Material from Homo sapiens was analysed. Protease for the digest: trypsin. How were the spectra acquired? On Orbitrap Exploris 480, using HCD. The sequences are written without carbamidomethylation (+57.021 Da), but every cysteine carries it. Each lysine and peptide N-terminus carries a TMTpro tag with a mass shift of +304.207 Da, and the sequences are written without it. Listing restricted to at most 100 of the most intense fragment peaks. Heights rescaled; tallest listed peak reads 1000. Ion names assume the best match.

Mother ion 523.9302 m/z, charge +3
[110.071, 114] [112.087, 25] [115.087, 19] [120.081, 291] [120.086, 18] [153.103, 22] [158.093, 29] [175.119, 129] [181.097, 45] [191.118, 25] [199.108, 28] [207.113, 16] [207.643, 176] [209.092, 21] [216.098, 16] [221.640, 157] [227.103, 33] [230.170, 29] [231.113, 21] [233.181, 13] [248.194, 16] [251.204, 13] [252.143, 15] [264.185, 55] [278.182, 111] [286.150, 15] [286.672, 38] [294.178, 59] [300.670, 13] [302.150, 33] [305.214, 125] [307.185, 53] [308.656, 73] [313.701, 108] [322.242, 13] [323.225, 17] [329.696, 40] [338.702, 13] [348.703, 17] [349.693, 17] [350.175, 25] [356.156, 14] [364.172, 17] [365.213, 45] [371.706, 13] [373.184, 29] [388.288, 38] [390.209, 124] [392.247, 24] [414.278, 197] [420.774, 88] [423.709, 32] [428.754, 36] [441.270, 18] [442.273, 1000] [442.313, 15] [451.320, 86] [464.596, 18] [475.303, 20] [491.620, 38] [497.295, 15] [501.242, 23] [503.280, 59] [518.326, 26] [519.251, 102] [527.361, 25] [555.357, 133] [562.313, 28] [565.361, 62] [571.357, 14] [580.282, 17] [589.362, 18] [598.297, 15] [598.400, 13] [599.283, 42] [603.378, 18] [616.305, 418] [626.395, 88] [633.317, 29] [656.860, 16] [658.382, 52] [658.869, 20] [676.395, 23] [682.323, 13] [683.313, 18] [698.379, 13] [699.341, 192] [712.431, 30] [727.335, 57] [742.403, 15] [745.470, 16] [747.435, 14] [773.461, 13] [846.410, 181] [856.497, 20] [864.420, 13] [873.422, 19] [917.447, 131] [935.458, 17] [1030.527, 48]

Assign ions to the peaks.
110.071: imm. H; 112.087: imm. R-17; 120.081: imm. F; 158.093: y1-17; 175.119: y1; 199.108: int PE-28; 209.092: int PE-18; 216.098: int SQ; 221.640: b1(2+); 227.103: int PE; 278.182: b2(2+); 286.150: y2-17; 305.214: tag ion; 308.656: y5(2+); 313.701: b3(2+); 350.175: y6-98(2+); 373.184: y3-17; 390.209: y3; 414.278: a1; 423.709: y7-98(2+); 428.754: b5-98(2+); 442.273: b1; 501.242: y4-18; 519.251: y4; 527.361: a2; 555.357: b2; 598.297: y5-18; 598.400: a3; 599.283: y5-17; 616.305: y5; 626.395: b3; 699.341: y6-98; 745.470: a4; 773.461: b4; 846.410: y7-98; 856.497: b5-98; 917.447: y8-98; 1030.527: y9-98

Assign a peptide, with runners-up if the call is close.
1. HIAFT(+79.97)PESQR (confidence 99%)

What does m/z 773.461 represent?
That's b4 at m/z 773.461, in other words the first 4 residues (HIAF), charge 1+.

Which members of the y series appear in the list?
y1, y3, y4 and y5.